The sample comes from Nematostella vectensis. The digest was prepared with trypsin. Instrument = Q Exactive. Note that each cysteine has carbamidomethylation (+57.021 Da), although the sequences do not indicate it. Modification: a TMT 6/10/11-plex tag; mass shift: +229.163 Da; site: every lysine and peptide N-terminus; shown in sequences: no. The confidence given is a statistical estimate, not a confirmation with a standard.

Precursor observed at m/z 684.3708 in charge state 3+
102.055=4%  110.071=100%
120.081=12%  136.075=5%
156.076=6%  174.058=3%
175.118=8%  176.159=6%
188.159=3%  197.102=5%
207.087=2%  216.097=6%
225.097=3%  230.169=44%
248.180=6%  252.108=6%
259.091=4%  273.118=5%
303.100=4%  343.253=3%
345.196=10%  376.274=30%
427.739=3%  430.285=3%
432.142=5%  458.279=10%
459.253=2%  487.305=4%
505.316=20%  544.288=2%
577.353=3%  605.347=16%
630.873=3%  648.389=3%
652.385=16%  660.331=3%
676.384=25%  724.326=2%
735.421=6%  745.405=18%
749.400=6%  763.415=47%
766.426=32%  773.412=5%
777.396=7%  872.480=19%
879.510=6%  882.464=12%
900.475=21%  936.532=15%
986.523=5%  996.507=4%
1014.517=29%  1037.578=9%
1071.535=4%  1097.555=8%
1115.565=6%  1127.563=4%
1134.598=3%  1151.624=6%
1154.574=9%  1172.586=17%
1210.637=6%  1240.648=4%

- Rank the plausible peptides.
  {"DLFASHNTGINFEK": "99%"}

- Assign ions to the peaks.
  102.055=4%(Imm-E)  110.071=100%(Imm-H)
120.081=12%(Imm-F)  136.075=5%(none)
156.076=6%(none)  174.058=3%(none)
175.118=8%(none)  176.159=6%(none)
188.159=3%(none)  197.102=5%(internal-SH-CO)
207.087=2%(internal-SH-H2O)  216.097=6%(internal-NT)
225.097=3%(internal-SH)  230.169=44%(intact tag)
248.180=6%(none)  252.108=6%(internal-HN)
259.091=4%(none)  273.118=5%(internal-NTG)
303.100=4%(none)  343.253=3%(none)
345.196=10%(b1)  376.274=30%(y1)
427.739=3%(none)  430.285=3%(a2)
432.142=5%(none)  458.279=10%(b2)
459.253=2%(none)  487.305=4%(y2-H2O)
505.316=20%(y2)  544.288=2%(none)
577.353=3%(a3)  605.347=16%(b3)
630.873=3%(none)  648.389=3%(a4)
652.385=16%(y3)  660.331=3%(none)
676.384=25%(b4)  724.326=2%(none)
735.421=6%(a5)  745.405=18%(b5-H2O)
749.400=6%(y4-NH3)  763.415=47%(b5)
766.426=32%(y4)  773.412=5%(none)
777.396=7%(none)  872.480=19%(a6)
879.510=6%(y5)  882.464=12%(b6-H2O)
900.475=21%(b6)  936.532=15%(y6)
986.523=5%(a7)  996.507=4%(b7-H2O)
1014.517=29%(b7)  1037.578=9%(y7)
1071.535=4%(none)  1097.555=8%(b8-H2O)
1115.565=6%(b8)  1127.563=4%(none)
1134.598=3%(y8-NH3)  1151.624=6%(y8)
1154.574=9%(b9-H2O)  1172.586=17%(b9)
1210.637=6%(none)  1240.648=4%(none)